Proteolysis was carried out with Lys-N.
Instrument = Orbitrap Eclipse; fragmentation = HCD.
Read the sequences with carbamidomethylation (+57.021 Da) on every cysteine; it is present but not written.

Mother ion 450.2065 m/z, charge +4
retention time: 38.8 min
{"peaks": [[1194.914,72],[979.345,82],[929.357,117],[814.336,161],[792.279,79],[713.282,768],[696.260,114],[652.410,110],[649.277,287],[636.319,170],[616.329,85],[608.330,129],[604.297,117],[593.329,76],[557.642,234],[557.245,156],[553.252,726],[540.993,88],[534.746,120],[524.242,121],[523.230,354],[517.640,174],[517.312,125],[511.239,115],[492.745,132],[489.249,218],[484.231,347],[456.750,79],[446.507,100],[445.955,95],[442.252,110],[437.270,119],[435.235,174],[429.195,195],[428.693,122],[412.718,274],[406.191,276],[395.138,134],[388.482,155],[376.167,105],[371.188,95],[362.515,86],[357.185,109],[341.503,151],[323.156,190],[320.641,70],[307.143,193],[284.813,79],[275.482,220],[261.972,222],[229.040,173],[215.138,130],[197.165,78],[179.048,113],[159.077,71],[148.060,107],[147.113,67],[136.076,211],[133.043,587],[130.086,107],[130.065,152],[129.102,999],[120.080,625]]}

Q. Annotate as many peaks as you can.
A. 406.19 y3 | 553.25 y4 | 713.28 y5 | 814.34 y6 | 929.36 y7 | 557.25 y12 3+ | 435.24 b6 2+ | 492.75 b7 2+ | 362.52 b8 3+ | 696.26 y5-NH3 | 484.23 b7-NH3 2+ | 534.75 b8-NH3 2+ | 445.96 p-NH3 4+ | 604.30 NRFW internal | 120.08 Imm-F | 133.04 Imm-C(cam)

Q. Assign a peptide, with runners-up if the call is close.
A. KNRFWHDTCFRCA
Confidence: confident